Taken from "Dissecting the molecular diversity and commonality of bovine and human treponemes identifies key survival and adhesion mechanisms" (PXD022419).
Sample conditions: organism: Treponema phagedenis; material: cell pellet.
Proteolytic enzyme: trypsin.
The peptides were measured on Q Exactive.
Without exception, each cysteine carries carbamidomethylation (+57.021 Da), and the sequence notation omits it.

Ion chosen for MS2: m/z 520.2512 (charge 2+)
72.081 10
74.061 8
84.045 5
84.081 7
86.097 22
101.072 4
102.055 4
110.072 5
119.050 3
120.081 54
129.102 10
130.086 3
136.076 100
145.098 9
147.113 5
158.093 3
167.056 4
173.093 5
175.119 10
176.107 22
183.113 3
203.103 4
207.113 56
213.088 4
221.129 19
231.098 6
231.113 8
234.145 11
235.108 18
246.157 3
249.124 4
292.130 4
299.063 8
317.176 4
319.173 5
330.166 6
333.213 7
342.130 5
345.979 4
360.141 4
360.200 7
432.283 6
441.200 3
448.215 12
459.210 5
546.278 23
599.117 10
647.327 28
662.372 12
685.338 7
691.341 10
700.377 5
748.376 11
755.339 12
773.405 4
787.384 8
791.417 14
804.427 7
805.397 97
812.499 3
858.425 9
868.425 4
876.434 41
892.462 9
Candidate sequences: {"YAGTTWNAR": "secure, 99%"}
Monoisotopic mass: 1038.4883 Da
Precursor error: -0.4 ppm
Bond coverage: 8 of 8
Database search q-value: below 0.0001
Interpreted peaks:
175.119,y1 +R
246.157,y2 +A
360.200,y3 +N
546.278,y4 +W
647.327,y5 +T
748.376,y6 +T
805.397,y7 +G
876.434,y8 +A
235.108,b2 +YA
292.130,b3 +G
158.093,y1-NH3
787.384,y7-H2O
858.425,y8-H2O
207.113,a2
203.103,TT internal
74.061,imm. T
136.076,imm. Y
Probable co-eluting peptide: FTETEVVSK (2+, m/z 520.27): y1 147.113, y2 234.145, b2 249.124, y3 333.213, y4 432.283, y6 662.372, y7 791.417, y8 892.462